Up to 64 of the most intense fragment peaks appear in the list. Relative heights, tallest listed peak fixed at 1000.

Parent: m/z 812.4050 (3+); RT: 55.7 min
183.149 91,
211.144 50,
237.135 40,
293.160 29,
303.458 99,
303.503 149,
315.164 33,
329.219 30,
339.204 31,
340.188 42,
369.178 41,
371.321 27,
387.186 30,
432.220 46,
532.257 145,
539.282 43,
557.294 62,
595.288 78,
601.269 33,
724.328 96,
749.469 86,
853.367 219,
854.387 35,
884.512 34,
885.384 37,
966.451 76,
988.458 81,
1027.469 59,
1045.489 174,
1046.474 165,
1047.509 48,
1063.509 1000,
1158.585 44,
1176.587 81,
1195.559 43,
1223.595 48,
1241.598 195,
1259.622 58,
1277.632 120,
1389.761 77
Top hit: LGSVAESTQDGITLPLEEYNGNK 0.99
Elemental formula: C104H167N27O40; Precursor mass error: +2.8 ppm; Order not shown by the fragments: L1-E6, S7-D10, N20-K23
Peak annotations: 432.220 y4 | 595.288 y5 | 724.328 y6 | 853.367 y7 | 966.451 y8 | 1063.509 y9 | 532.257 y9^2+ | 1176.587 y10 | 1277.632 y11 | 557.294 b6 | 988.458 b10 | 1045.489 b11 | 1158.585 b12 | 1259.622 b13 | 1046.474 y9-NH3 | 339.204 b4-H2O | 539.282 b6-H2O | 1027.469 b11-H2O | 1241.598 b13-H2O | 183.149 int(LP-CO) | 211.144 int(LP) | 315.164 int(GSVA) | 340.188 int(PLE) | 387.186 int(SVAE)

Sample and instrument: Sample: Drosophila melanogaster. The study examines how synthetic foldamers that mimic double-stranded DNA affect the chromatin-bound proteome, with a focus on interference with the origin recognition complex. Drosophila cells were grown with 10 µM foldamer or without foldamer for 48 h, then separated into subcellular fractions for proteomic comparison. Experimental condition: material: cultured cells; medium: Schneider's Drosophila medium; time: 48 h. The protease used was trypsin. Spectra were recorded on Q Exactive HF using HCD fragmentation.